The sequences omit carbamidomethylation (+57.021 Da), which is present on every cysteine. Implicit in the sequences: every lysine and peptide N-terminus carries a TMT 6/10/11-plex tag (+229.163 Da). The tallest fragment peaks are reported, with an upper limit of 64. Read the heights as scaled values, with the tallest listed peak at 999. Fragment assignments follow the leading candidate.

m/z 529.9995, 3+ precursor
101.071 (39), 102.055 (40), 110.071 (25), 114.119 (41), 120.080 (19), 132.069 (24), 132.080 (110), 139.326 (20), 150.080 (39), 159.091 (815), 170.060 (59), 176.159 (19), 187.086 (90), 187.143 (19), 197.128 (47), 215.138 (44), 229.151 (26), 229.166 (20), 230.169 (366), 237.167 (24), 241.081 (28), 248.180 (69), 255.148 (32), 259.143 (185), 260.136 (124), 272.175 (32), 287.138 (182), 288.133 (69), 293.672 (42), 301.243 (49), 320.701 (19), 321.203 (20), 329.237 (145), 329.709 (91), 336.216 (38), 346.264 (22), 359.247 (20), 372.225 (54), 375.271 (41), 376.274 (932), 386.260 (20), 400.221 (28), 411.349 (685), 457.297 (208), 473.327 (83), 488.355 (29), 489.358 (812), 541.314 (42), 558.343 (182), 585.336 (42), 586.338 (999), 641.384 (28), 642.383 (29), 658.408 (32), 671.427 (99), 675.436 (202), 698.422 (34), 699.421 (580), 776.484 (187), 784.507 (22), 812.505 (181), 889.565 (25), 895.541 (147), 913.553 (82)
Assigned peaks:
y1 +K	376.27
y2 +L	489.36
y3 +W	675.44
y4 +T	776.48
y5 +I	889.57
b1 +V	329.24
b2 +Q	457.30
b3 +E	586.34
b4 +I	699.42
b5 +I	812.51
b6 +T	913.55
y1-NH3	359.25
y3-NH3	658.41
y3-NH3(2+)	329.71
b6-H2O	895.54
a1	301.24
a3	558.34
a4	671.43
a5	784.51
int IT-CO	187.14
int IT-H2O	197.13
int IT	215.14
int TW-CO	260.14
int TW	288.13
immonium Q	101.07
immonium E	102.06
immonium W	159.09
intact tag	230.17
Best match: VQEIITWLK
Assignment confidence: 0.99
Formula: C70[13C]8H128N14[15N]2O18 | Theoretical neutral mass: 1586.9802 Da | Precursor error: -2.2 ppm | Share of listed intensity explained: 74% | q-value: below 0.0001 | Protein's organism: Mus musculus | Precursor neutral mass: 1586.977 Da

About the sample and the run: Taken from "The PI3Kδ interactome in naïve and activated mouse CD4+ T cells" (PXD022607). The origin of the sample is Mus musculus. Digestion: trypsin. Mass spectrometer Q Exactive Plus, fragmentation HCD.